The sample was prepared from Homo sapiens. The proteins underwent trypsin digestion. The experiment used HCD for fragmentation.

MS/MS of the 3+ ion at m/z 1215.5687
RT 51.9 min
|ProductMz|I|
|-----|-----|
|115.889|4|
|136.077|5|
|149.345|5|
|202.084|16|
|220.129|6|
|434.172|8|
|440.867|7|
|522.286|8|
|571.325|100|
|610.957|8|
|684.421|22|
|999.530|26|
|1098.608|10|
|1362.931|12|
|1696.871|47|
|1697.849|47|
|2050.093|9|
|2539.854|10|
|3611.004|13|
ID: (+43.01)-MSMKEVDEQMLNVQNKNSSYFVEWIPNNVK (60%) / none of these (40%)
Assignments: {"immonium Y": 136.077, "y5": 571.325, "y8": 999.530, "y9": 1098.608}